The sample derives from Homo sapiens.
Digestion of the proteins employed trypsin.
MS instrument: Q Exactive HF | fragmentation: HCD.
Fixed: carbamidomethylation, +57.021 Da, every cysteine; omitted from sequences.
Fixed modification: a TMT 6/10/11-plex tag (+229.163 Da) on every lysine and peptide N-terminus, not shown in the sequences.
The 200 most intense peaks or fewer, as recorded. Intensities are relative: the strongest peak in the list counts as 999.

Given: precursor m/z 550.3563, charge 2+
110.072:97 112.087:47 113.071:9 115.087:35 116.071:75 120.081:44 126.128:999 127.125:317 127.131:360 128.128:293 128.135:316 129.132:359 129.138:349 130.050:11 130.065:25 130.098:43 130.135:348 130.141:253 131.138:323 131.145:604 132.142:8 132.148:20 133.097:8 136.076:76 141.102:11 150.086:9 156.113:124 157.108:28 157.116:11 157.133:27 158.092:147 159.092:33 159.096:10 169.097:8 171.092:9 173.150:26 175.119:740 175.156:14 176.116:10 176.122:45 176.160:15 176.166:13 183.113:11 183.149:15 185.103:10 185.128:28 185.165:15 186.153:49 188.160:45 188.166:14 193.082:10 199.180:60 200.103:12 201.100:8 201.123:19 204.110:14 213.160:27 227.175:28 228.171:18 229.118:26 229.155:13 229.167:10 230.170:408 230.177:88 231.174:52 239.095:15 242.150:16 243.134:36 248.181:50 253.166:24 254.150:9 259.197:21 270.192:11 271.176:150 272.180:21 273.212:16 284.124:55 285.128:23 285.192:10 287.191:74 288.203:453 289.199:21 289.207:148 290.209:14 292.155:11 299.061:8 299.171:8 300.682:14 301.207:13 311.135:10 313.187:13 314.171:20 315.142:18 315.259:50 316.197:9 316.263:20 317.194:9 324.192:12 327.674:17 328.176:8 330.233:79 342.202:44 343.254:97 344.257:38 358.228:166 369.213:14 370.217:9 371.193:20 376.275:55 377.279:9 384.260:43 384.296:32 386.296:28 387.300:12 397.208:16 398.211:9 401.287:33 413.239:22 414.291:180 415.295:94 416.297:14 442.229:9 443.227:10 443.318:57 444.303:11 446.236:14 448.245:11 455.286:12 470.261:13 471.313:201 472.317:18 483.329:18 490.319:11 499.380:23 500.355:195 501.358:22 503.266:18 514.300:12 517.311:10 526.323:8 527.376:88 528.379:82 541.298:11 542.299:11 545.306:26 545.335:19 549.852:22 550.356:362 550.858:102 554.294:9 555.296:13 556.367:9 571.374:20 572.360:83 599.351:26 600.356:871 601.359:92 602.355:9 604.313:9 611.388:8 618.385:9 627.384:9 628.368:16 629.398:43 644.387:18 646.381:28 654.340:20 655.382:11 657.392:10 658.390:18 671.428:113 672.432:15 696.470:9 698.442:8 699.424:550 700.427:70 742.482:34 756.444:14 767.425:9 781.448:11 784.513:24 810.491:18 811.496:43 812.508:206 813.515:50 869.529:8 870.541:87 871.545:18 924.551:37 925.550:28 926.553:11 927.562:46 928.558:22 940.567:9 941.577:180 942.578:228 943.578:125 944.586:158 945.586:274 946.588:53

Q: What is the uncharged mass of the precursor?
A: The neutral mass is 1098.698 Da, from (m/z − 1.00728) × 2.

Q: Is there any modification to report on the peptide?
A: Negative.

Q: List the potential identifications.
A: {"GAIEVLIR": "99%"}

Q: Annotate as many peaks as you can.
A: 175.119 -> y1; 288.203 -> y2; 401.287 -> y3; 500.355 -> y4; 629.398 -> y5; 742.482 -> y6; 287.191 -> b1; 358.228 -> b2; 471.313 -> b3; 600.356 -> b4; 699.424 -> b5; 812.508 -> b6; 157.108 -> y1-H2O; 158.092 -> y1-NH3; 270.192 -> y2-H2O; 271.176 -> y2-NH3; 384.260 -> y3-NH3; 483.329 -> y4-NH3; 611.388 -> y5-H2O; 259.197 -> a1; 330.233 -> a2; 443.318 -> a3; 572.360 -> a4; 671.428 -> a5; 784.513 -> a6; 550.356 -> precursor(2+); 157.133 -> internal-AI-CO; 185.128 -> internal-AI; 185.165 -> internal-VL-CO; 199.180 -> internal-LI-CO; 201.123 -> internal-EV-CO; 213.160 -> internal-VL; 227.175 -> internal-LI; 229.118 -> internal-EV; 243.134 -> internal-IE; 314.171 -> internal-AIE; 324.192 -> internal-IEV-H2O; 342.202 -> internal-IEV; 413.239 -> internal-AIEV; 455.286 -> internal-IEVL; 112.087 -> imm. R-NH3; 230.170 -> whole tag; 126.128 -> reporter; 127.125 -> reporter; 127.131 -> reporter; 128.128 -> reporter; 128.135 -> reporter; 129.132 -> reporter; 129.138 -> reporter; 130.135 -> reporter; 130.141 -> reporter; 131.138 -> reporter; 131.145 -> reporter; 132.142 -> reporter 13C; 132.148 -> reporter 13C; 159.096 -> y1-NH3 13C; 176.122 -> y1 13C; 231.174 -> whole tag 13C; 272.180 -> y2-NH3 13C; 289.207 -> y2 13C; 290.209 -> y2 13C2; 472.317 -> b3 13C; 501.358 -> y4 13C; 550.858 -> precursor(2+) 13C; 601.359 -> b4 13C; 672.432 -> a5 13C; 700.427 -> b5 13C; 813.515 -> b6 13C

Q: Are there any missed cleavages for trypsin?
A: None present.

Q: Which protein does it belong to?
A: RNA-binding protein 25 (RBM25, P49756), residues 209 to 216.